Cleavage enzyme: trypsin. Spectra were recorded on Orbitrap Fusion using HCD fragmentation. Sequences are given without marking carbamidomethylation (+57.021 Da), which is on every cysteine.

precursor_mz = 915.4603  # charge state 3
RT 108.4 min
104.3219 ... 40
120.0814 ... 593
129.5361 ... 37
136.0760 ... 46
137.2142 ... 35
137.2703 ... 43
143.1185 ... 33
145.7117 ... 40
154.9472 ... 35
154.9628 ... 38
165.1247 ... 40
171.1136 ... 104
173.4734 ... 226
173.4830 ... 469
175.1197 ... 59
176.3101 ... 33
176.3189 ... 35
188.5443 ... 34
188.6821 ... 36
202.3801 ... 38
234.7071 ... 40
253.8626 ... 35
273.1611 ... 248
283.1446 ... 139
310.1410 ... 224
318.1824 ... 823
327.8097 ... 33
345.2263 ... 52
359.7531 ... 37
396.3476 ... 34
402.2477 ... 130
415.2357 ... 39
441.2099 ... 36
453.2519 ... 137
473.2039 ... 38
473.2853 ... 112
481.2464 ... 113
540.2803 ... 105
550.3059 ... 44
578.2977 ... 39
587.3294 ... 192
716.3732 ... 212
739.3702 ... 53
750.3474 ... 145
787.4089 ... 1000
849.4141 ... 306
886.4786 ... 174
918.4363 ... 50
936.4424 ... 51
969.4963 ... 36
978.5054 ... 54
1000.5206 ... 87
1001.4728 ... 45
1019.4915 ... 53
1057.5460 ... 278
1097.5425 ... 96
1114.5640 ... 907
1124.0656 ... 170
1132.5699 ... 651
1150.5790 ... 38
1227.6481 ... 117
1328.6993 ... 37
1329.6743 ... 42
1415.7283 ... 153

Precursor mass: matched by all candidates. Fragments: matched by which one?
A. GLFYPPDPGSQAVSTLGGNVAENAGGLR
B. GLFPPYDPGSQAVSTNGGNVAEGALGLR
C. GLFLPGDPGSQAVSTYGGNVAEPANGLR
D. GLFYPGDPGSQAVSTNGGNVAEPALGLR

A, GLFYPPDPGSQAVSTLGGNVAENAGGLR. Compare the matched b and y ions: 19 for A, 8 for B, 4 for C and 8 for D.

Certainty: secure
Identified fragments: y8+ at 787.4089; y12+ at 1114.5640; b3+ at 318.1824; y24++ at 1132.5699; F immonium at 120.0814; y11+ at 1057.5460; internal PPD at 310.1410; y7+ at 716.3732; y6+ at 587.3294; y9+ at 886.4786; y24-NH3++ at 1124.0656; y15+ at 1415.7283; a4+ at 453.2519; y4+ at 402.2477; y13+ at 1227.6481; b4+ at 481.2464; y5+ at 473.2853; internal PGSQAV at 540.2803; b2+ at 171.1136; y12-NH3+ at 1097.5425; y10+ at 1000.5206; y1+ at 175.1197; y3+ at 345.2263; Y immonium at 136.0760; a5+ at 550.3059; b5+ at 578.2977; internal YPPD at 473.2039; y14+ at 1328.6993; internal PGSQA at 441.2099; y21-NH3++ at 969.4963; a2+ at 143.1185